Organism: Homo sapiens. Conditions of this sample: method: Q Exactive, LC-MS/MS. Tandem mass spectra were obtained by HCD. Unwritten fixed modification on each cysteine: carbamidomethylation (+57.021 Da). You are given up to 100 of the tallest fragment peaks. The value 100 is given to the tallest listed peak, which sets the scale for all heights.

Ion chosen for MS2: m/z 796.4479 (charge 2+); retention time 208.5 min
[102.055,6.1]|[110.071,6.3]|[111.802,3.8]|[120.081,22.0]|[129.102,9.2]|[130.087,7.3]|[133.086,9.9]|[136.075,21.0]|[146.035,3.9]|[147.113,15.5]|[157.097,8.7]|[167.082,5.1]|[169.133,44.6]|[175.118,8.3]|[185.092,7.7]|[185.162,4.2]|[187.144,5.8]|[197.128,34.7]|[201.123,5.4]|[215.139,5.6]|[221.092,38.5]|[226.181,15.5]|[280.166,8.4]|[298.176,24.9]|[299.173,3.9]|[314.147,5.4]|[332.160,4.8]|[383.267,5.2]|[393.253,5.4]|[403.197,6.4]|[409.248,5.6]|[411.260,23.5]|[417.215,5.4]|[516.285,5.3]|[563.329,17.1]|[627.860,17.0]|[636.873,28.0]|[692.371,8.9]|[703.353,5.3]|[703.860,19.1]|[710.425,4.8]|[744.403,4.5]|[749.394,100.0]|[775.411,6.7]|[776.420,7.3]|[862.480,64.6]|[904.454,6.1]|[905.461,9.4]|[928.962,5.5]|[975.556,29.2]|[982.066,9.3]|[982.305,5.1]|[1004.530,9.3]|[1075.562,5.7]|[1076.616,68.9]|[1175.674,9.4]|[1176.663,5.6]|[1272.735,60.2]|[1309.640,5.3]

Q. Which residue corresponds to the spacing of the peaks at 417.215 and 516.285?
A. The interval measures 99.070 and matches valine (V), residue mass 99.068.

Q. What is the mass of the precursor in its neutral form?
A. Mass (neutral) 1590.881 Da, computed as (m/z − 1.00728) × 2.

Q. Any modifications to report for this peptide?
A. Nope.

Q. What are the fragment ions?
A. y1 (175.118), y5 (563.329), y6 (692.371), y7 (749.394), y8 (862.480), y9 (975.556), y10 (1076.616), y11 (1175.674), y12 (1272.735), y12²⁺ (636.873), b2 (221.092), b4 (417.215), b5 (516.285), y12-H2O²⁺ (627.860), int(GV-CO) (129.102), int(GV) (157.097), int(VP-CO) (169.133), int(TL-CO) (187.144), int(VP) (197.128), int(VT) (201.123), int(TL) (215.139), int(PVT-H2O) (280.166), int(PVT) (298.176), int(PVTL) (411.260), E immonium (102.055), F immonium (120.081), Y immonium (136.075)

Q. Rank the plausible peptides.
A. YGVPVTLIGEAVFAR (confidence 99%)

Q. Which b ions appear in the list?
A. b2, b4 and b5.

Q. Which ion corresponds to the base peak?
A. m/z 749.394 represents y7, namely the last 7 residues (GEAVFAR), charge 1+.

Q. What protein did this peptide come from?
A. 6-phosphogluconate dehydrogenase, decarboxylating (PGD, P52209), residues 274 to 288.